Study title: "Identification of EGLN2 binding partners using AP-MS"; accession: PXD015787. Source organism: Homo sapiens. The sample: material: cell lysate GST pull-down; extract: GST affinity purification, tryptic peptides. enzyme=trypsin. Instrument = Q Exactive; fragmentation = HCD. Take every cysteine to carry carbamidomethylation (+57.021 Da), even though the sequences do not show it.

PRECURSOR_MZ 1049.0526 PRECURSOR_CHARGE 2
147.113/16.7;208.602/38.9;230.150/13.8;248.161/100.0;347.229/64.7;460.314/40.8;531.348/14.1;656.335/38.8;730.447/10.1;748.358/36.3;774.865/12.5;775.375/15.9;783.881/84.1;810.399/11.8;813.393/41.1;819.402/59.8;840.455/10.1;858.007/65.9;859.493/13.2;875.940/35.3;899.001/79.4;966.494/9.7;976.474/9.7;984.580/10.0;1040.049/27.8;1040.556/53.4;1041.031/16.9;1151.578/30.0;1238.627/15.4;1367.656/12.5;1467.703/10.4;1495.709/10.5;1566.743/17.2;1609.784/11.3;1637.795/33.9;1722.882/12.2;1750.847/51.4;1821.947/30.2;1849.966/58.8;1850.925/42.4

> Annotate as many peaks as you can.
- y2, 248.161
- b16++, 783.881
- y18++, 899.001
- y3, 347.229
- b17++, 819.402
- b19, 1849.966
- prec-NH3++, 1040.556
- b18, 1750.847
- b8, 813.393
- y4, 460.314
- b15++, 748.358
- b18++, 875.940
- b17, 1637.795
- a19, 1821.947
- b11, 1151.578
- prec-H2O++, 1040.049
- b16, 1566.743
- y1, 147.113
- b16-NH3++, 775.375
- b12, 1238.627
- y5, 531.348
- y2-H2O, 230.150
- y9, 859.493
- b13, 1367.656
- b16-H2O++, 774.865
- a18, 1722.882
- b17-H2O++, 810.399
- a17, 1609.784
- b15, 1495.709
- y8, 730.447

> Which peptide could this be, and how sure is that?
{"GQDGGELRPLQSEGAAALVTK": "99%"}

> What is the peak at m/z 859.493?
That peak, m/z 859.493, is y9: the last 9 residues (EGAAALVTK), charge 1+.

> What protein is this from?
Prolyl hydroxylase EGLN2 (EGLN2, Q96KS0), residues 82 to 102.

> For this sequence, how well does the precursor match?
Since the calculated m/z is 1049.0504, the error works out to +2.1 ppm.